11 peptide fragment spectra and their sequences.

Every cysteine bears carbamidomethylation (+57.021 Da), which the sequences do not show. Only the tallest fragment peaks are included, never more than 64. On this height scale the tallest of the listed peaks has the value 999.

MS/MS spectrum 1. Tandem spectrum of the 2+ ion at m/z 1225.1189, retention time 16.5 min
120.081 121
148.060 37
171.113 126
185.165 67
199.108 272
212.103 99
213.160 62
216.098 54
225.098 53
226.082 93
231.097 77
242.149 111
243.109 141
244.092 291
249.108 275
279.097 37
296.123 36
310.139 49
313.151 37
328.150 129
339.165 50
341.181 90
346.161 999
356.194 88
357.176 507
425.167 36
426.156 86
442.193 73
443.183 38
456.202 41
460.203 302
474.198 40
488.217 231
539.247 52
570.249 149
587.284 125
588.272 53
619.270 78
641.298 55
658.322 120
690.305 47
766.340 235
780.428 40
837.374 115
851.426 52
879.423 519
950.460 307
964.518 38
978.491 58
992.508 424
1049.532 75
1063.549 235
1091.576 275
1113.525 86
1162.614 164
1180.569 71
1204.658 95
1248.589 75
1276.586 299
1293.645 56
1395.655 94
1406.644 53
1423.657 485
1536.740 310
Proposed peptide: NEIMVAPDKDYFLIVIQNPTE (secure)
Peaks accounted for:
- 148.060: y1 +E
- 249.108: y2 +T
- 346.161: y3 +P
- 460.203: y4 +N
- 244.092: b2 +NE
- 357.176: b3 +I
- 488.217: b4 +M
- 587.284: b5 +V
- 658.322: b6 +A
- 1113.525: b10
- 1276.586: b11 +Y
- 1423.657: b12 +F
- 1536.740: b13 +L
- 231.097: y2-H2O
- 328.150: y3-H2O
- 442.193: y4-H2O
- 226.082: b2-H2O
- 339.165: b3-H2O
- 641.298: b6-NH3
- 216.098: a2
- 1248.589: a11
- 1395.655: a12
- 171.113: internal-VA
- 185.165: internal-IV-CO
- 199.108: internal-PT
- 212.103: internal-NP
- 213.160: internal-IV
- 242.149: internal-IQ
- 243.109: internal-QN
- 279.097: internal-DY
- 313.151: internal-NPT
- 341.181: internal-PDK
- 356.194: internal-IQN
- 539.247: internal-DYFL
- 619.270: internal-PDKDY
- 766.340: internal-PDKDYF
- 120.081: immonium F

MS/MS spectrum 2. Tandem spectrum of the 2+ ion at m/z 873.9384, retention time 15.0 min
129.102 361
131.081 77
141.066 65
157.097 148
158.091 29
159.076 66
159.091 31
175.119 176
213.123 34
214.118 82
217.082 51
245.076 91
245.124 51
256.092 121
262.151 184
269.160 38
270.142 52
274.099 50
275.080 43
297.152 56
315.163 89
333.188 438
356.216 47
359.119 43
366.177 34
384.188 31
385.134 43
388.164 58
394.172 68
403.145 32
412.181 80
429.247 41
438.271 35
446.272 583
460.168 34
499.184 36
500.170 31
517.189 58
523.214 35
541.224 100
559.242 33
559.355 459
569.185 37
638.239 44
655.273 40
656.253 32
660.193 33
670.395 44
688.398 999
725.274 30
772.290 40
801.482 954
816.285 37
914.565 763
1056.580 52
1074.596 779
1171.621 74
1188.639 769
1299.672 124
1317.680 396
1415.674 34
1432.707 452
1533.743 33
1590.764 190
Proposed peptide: GVGTDENCLIEILASR (secure)
Peaks accounted for:
- 175.119: y1 +R
- 262.151: y2 +S
- 333.188: y3 +A
- 446.272: y4 +L
- 559.355: y5 +I
- 688.398: y6 +E
- 801.482: y7 +I
- 914.565: y8 +L
- 1074.596: y9 +C
- 1188.639: y10 +N
- 1317.680: y11 +E
- 1432.707: y12 +D
- 1533.743: y13 +T
- 1590.764: y14 +G
- 157.097: b2 +GV
- 214.118: b3 +G
- 315.163: b4 +T
- 158.091: y1-NH3
- 245.124: y2-NH3
- 429.247: y4-NH3
- 1056.580: y9-H2O
- 1171.621: y10-NH3
- 1299.672: y11-H2O
- 1415.674: y12-NH3
- 297.152: b4-H2O
- 412.181: b5-H2O
- 541.224: b6-H2O
- 655.273: b7-H2O
- 656.253: b7-NH3
- 816.285: b8-NH3
- 129.102: a2
- 131.081: internal-GT-CO
- 141.066: internal-GT-H2O
- 159.076: internal-GT
- 217.082: internal-TD
- 245.076: internal-DE
- 275.080: internal-NC
- 356.216: internal-LIE
- 359.119: internal-DEN
- 388.164: internal-NCL
- 403.145: internal-GTDE
- 460.168: internal-TDEN

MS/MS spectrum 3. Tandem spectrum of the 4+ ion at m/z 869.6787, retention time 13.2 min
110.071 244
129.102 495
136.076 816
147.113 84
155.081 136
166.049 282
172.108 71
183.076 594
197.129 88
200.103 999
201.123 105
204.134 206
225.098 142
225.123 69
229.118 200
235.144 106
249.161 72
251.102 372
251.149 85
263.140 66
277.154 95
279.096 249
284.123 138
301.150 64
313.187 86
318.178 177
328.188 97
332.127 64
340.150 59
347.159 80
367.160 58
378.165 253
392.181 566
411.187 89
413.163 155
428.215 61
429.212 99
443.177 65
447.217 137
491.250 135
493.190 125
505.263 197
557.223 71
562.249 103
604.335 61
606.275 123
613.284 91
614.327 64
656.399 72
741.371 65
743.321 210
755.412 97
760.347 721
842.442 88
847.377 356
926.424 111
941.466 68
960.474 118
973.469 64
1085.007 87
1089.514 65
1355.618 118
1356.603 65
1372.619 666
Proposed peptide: AQLDYVDLYLIHSPM[Oxidation]SLKPGEELSPTDENGK (probable)
Peaks accounted for:
- 147.113: y1 +K
- 204.134: y2 +G
- 318.178: y3 +N
- 447.217: y4 +E
- 562.249: y5 +D
- 760.347: y7 +PT
- 847.377: y8 +S
- 960.474: y9 +L
- 1089.514: y10 +E
- 1372.619: y13 +PGE
- 1085.007: y20^2
- 200.103: b2 +AQ
- 313.187: b3 +L
- 428.215: b4 +D
- 129.102: y1-H2O
- 301.150: y3-NH3
- 429.212: y4-H2O
- 743.321: y7-NH3
- 183.076: b2-NH3
- 411.187: b4-NH3
- 172.108: a2
- 155.081: internal-PG
- 201.123: internal-SL
- 225.098: internal-HS
- 229.118: internal-LD
- 235.144: internal-YV-CO
- 249.161: internal-LY-CO
- 251.102: internal-DY-CO
- 251.149: internal-IH
- 263.140: internal-YV
- 277.154: internal-LY
- 279.096: internal-DY
- 284.123: internal-PGE
- 328.188: internal-VDL
- 332.127: internal-SPM[Oxidation]
- 378.165: internal-DYV
- 392.181: internal-LDY
- 413.163: internal-PGEE
- 443.177: internal-PTDE
- 491.250: internal-LDYV
- 493.190: internal-DYVD
- 505.263: internal-DLYL
- 557.223: internal-PTDEN
- 613.284: internal-PGEELS
- 110.071: immonium H
- 136.076: immonium Y

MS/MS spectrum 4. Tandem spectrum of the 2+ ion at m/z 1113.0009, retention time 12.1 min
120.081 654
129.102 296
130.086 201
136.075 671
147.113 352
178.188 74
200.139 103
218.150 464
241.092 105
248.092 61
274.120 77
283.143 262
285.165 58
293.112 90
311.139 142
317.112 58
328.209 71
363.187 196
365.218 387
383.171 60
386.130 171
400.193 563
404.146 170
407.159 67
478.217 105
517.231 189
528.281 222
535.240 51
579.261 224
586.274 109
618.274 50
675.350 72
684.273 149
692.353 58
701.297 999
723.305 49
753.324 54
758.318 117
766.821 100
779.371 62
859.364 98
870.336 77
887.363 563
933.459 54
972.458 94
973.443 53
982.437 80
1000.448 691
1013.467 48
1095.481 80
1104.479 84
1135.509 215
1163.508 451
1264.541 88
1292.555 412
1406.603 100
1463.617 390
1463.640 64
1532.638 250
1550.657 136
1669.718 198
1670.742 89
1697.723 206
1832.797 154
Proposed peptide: RQDWDGELYENGSFYFAK (secure)
Peaks accounted for:
- 147.113: y1 +K
- 218.150: y2 +A
- 365.218: y3 +F
- 528.281: y4 +Y
- 675.350: y5 +F
- 933.459: y8 +NGS
- 285.165: b2 +RQ
- 400.193: b3 +D
- 586.274: b4 +W
- 701.297: b5 +D
- 758.318: b6 +G
- 887.363: b7 +E
- 1000.448: b8 +L
- 1163.508: b9 +Y
- 1292.555: b10 +E
- 1406.603: b11 +N
- 1463.617: b12 +G
- 1550.657: b13 +S
- 1697.723: b14 +F
- 129.102: y1-H2O
- 130.086: y1-NH3
- 200.139: y2-H2O
- 383.171: b3-NH3
- 684.273: b5-NH3
- 870.336: b7-NH3
- 982.437: b8-H2O
- 723.305: b12-H2O^2
- 1532.638: b13-H2O
- 766.821: b13-H2O^2
- 859.364: a7
- 972.458: a8
- 1135.509: a9
- 1669.718: a14
- 1104.479: precursor-NH3^2
- 283.143: internal-FY-CO
- 293.112: internal-YE
- 311.139: internal-FY
- 535.240: internal-ELYE
- 120.081: immonium F
- 136.075: immonium Y

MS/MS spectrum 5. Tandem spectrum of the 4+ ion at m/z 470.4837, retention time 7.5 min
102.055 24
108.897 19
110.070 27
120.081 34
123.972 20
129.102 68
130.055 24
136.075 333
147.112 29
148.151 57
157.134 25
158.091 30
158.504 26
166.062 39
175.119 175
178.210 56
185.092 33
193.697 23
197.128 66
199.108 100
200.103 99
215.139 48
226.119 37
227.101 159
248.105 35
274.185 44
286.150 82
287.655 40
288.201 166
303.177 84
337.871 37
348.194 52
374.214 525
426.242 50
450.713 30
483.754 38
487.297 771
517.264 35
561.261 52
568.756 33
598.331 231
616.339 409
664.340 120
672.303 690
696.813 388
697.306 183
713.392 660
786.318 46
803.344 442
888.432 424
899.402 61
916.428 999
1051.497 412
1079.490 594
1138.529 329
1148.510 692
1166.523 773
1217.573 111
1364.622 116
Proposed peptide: RRDEDMLYSPELAQR (secure)
Peaks accounted for:
- 175.119: y1 +R
- 303.177: y2 +Q
- 374.214: y3 +A
- 487.297: y4 +L
- 616.339: y5 +E
- 713.392: y6 +P
- 672.303: b5
- 803.344: b6 +M
- 916.428: b7 +L
- 1079.490: b8 +Y
- 1166.523: b9 +S
- 696.813: b11^2 +PE
- 158.091: y1-NH3
- 286.150: y2-NH3
- 598.331: y5-H2O
- 348.194: y6-H2O^2
- 786.318: b6-NH3
- 899.402: b7-NH3
- 1148.510: b9-H2O
- 888.432: a7
- 1051.497: a8
- 1138.529: a9
- 185.092: internal-SP
- 199.108: internal-PE-CO
- 200.103: internal-AQ
- 227.101: internal-PE
- 102.055: immonium E
- 136.075: immonium Y

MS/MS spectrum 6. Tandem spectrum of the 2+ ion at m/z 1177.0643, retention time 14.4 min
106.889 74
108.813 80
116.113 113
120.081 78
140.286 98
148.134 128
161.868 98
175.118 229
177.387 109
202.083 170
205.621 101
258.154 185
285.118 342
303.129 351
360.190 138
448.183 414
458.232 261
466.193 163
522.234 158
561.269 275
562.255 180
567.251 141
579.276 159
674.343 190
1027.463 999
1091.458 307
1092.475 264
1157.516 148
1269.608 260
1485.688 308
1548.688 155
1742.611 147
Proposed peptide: SNTYILINTLEPVEEDAEM[Oxidation]R (probable)
Peaks accounted for:
- 175.118: y1 +R
- 522.234: y4 +AEM[Oxidation]
- 1091.458: y9
- 1548.688: y13
- 202.083: b2 +SN
- 303.129: b3 +T
- 466.193: b4 +Y
- 579.276: b5 +I
- 258.154: y2-CH4SO
- 458.232: y4-CH4SO
- 1027.463: y9-CH4SO
- 285.118: b3-H2O
- 448.183: b4-H2O
- 561.269: b5-H2O
- 562.255: b5-NH3
- 674.343: b6-H2O

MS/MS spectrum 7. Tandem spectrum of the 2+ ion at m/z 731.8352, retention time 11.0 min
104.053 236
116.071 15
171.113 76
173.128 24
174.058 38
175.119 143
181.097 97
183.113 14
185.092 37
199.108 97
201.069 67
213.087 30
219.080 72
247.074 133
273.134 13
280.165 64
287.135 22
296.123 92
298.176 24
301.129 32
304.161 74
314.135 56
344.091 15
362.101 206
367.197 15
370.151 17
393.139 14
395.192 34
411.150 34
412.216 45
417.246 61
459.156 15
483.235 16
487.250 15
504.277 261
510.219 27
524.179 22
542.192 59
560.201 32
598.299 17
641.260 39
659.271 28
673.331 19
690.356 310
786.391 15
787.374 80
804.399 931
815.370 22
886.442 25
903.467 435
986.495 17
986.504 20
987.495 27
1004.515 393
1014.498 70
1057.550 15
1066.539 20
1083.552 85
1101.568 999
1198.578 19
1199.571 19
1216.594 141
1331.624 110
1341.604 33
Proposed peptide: MDDPTVNWSIER (secure)
Peaks accounted for:
- 175.119: y1 +R
- 304.161: y2 +E
- 417.246: y3 +I
- 504.277: y4 +S
- 690.356: y5 +W
- 804.399: y6 +N
- 903.467: y7 +V
- 1004.515: y8 +T
- 1101.568: y9 +P
- 1216.594: y10 +D
- 1331.624: y11 +D
- 247.074: b2 +MD
- 362.101: b3 +D
- 459.156: b4 +P
- 560.201: b5 +T
- 659.271: b6 +V
- 287.135: y2-NH3
- 487.250: y4-NH3
- 673.331: y5-NH3
- 786.391: y6-H2O
- 787.374: y6-NH3
- 886.442: y7-NH3
- 986.504: y8-H2O
- 987.495: y8-NH3
- 1083.552: y9-H2O
- 1198.578: y10-H2O
- 1199.571: y10-NH3
- 344.091: b3-H2O
- 542.192: b5-H2O
- 641.260: b6-H2O
- 219.080: a2
- 171.113: internal-PT-CO
- 181.097: internal-PT-H2O
- 185.092: internal-DP-CO
- 199.108: internal-PT
- 213.087: internal-DP
- 273.134: internal-NW-CO
- 280.165: internal-PTV-H2O
- 296.123: internal-DPT-H2O
- 298.176: internal-PTV
- 301.129: internal-NW
- 314.135: internal-DPT
- 412.216: internal-PTVN
- 598.299: internal-PTVNW
- 104.053: immonium M

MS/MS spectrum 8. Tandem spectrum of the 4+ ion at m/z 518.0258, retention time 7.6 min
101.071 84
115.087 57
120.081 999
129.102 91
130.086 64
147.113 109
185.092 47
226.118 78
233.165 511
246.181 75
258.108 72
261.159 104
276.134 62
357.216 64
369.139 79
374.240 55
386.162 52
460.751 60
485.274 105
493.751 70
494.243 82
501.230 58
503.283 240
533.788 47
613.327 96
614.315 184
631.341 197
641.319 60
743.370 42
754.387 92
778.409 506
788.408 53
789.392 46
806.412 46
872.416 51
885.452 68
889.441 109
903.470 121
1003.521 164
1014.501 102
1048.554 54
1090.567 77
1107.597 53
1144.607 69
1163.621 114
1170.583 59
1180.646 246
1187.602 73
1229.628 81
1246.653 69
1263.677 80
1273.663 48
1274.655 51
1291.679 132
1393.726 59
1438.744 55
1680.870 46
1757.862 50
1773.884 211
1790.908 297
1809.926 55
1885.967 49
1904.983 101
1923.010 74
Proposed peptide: FIQDHLKPSPQFQEQVK (secure)
Peaks accounted for:
- 147.113: y1 +K
- 246.181: y2 +V
- 374.240: y3 +Q
- 503.283: y4 +E
- 631.341: y5 +Q
- 778.409: y6 +F
- 1003.521: y8 +PQ
- 1187.602: y10 +PS
- 1680.870: y14
- 261.159: b2 +FI
- 754.387: b6
- 533.788: b9^2 +KPS
- 1163.621: b10 +P
- 1291.679: b11 +Q
- 1438.744: b12 +F
- 129.102: y1-H2O
- 130.086: y1-NH3
- 357.216: y3-NH3
- 485.274: y4-H2O
- 613.327: y5-H2O
- 614.315: y5-NH3
- 889.441: y7-NH3
- 493.751: y8-NH3^2
- 1170.583: y10-NH3
- 1790.908: y15-H2O
- 1048.554: b9-H2O
- 1273.663: b11-H2O
- 1274.655: b11-NH3
- 233.165: a2
- 1263.677: a11
- 185.092: internal-PS
- 226.118: internal-PQ
- 258.108: internal-QE
- 276.134: internal-QF
- 101.071: immonium Q
- 120.081: immonium F

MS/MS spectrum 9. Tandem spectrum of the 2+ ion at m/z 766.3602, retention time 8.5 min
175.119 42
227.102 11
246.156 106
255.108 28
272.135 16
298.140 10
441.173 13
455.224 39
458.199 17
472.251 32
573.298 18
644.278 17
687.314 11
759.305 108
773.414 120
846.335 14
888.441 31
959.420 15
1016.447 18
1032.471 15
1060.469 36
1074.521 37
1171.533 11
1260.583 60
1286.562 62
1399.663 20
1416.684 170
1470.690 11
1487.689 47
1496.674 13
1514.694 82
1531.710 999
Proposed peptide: DRGEWDSLTPEAR (secure)
Peaks accounted for:
- 175.119: y1 +R
- 246.156: y2 +A
- 472.251: y4 +PE
- 573.298: y5 +T
- 773.414: y7 +SL
- 888.441: y8 +D
- 1074.521: y9 +W
- 1260.583: y11 +GE
- 1416.684: y12 +R
- 272.135: b2 +DR
- 458.199: b4 +GE
- 644.278: b5 +W
- 759.305: b6 +D
- 846.335: b7 +S
- 959.420: b8 +L
- 1060.469: b9 +T
- 1286.562: b11 +PE
- 455.224: y4-NH3
- 1399.663: y12-NH3
- 255.108: b2-NH3
- 441.173: b4-NH3
- 1032.471: a9
- 1531.710: precursor
- 227.102: internal-PE
- 298.140: internal-PEA

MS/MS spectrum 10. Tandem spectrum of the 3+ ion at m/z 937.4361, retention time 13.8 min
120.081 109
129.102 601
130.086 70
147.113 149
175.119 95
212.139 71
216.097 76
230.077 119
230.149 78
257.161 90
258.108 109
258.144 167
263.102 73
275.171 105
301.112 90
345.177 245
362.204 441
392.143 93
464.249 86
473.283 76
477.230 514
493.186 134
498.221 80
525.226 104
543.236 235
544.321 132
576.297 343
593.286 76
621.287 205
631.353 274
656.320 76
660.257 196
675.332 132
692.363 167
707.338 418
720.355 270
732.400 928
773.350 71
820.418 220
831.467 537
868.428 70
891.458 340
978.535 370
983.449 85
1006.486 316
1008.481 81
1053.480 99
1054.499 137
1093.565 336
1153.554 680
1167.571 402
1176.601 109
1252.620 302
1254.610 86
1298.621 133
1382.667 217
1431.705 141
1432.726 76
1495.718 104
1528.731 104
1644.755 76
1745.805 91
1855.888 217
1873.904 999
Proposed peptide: GDGAELIWDKDDPSAM[Oxidation]DFVTSAANLR (secure)
Peaks accounted for:
- 175.119: y1 +R
- 473.283: y4 +ANL
- 544.321: y5 +A
- 631.353: y6 +S
- 732.400: y7 +T
- 831.467: y8 +V
- 978.535: y9 +F
- 1093.565: y10 +D
- 1495.718: y14
- 230.077: b3 +GDG
- 301.112: b4 +A
- 543.236: b6 +EL
- 656.320: b7 +I
- 1176.601: y11-CH4SO
- 525.226: b6-H2O
- 258.108: internal-GAE
- 120.081: immonium F
Likely co-fragmented peptide: KTDFEVFDALMVDSQK, charge 2, m/z 936.96; its peaks: y1 147.113, b2 230.149, y2 275.171, b3 345.177, y3 362.204, y4 477.230, y5 576.297, b5 621.287, y6 707.338, b6 720.355, y7 820.418, y8 891.458, y9 1006.486, y10 1153.554, y11 1252.620, y13 1528.731

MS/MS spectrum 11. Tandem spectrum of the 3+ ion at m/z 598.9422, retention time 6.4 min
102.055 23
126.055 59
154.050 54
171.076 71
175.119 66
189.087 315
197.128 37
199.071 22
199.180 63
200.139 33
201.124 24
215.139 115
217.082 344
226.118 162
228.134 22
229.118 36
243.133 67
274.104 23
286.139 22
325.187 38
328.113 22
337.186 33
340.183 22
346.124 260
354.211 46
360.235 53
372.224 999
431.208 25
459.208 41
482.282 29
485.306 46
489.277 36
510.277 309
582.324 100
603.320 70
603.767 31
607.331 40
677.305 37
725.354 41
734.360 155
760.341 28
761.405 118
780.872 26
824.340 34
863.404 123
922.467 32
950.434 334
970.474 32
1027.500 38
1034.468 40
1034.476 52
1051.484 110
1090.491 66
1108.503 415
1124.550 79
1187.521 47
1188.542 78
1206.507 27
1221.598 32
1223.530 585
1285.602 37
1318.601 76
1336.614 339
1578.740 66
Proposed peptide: SEEIIDGTSEMNEGKR (secure)
Peaks accounted for:
- 175.119: y1 +R
- 360.235: y3 +GK
- 489.277: y4 +E
- 603.320: y5 +N
- 734.360: y6 +M
- 863.404: y7 +E
- 950.434: y8 +S
- 1051.484: y9 +T
- 1108.503: y10 +G
- 1223.530: y11 +D
- 1336.614: y12 +I
- 725.354: y13^2 +I
- 1578.740: y14 +E
- 217.082: b2 +SE
- 346.124: b3 +E
- 459.208: b4 +I
- 1090.491: y10-H2O
- 1206.507: y11-NH3
- 1318.601: y12-H2O
- 780.872: y14-H2O^2
- 199.071: b2-H2O
- 328.113: b3-H2O
- 189.087: a2
- 201.124: internal-ID-CO
- 215.139: internal-EI-CO
- 229.118: internal-ID
- 243.133: internal-EI
- 274.104: internal-DGT
- 286.139: internal-IDG
- 102.055: immonium E

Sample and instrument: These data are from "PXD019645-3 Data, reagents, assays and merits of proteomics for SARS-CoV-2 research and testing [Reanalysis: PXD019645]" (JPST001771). Proteins were subjected to digestion with trypsin. Instrument: Orbitrap Fusion Lumos.